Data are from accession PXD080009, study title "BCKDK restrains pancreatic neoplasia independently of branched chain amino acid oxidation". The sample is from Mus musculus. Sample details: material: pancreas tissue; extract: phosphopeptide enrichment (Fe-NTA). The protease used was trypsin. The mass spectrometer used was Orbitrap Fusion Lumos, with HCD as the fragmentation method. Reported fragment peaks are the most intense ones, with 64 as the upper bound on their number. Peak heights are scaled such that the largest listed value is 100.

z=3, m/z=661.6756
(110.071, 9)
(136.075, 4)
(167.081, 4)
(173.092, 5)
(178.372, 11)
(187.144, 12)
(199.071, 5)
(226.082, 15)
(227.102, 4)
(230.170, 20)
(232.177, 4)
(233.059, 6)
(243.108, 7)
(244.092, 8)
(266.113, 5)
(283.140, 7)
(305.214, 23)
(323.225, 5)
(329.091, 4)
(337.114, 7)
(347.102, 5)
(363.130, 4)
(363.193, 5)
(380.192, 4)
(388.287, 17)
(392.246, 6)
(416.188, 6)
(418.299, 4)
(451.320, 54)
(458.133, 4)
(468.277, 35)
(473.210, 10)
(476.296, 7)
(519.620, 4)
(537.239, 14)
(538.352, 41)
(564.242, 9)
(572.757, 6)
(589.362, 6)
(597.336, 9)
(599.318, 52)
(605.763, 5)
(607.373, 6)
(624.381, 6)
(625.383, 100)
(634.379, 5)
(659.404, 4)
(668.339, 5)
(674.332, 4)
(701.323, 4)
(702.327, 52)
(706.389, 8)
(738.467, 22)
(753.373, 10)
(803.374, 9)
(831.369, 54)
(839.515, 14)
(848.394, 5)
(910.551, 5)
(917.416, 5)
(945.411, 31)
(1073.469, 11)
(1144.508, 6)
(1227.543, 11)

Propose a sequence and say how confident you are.
1. [TMTpro]-YMCENQATISSK[TMTpro]: confident, 99%

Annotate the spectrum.
y1+ at 451.320, y2+ at 538.352, y3+ at 625.383, y4+ at 738.467, y5+ at 839.515, y6+ at 910.551, b1+ at 468.277, b2+ at 599.318, b3+ at 702.327, b4+ at 831.369, b5+ at 945.411, b6+ at 1073.469, b7+ at 1144.508, y3-H2O+ at 607.373, b8-H2O+ at 1227.543, a3+ at 674.332, a4+ at 803.374, a5+ at 917.416, AT internal at 173.092, EN-H2O internal at 226.082, CE internal at 233.059, NQ internal at 243.108, EN internal at 244.092, CEN-H2O internal at 329.091, CEN internal at 347.102, Y immonium at 136.075, intact tag at 305.214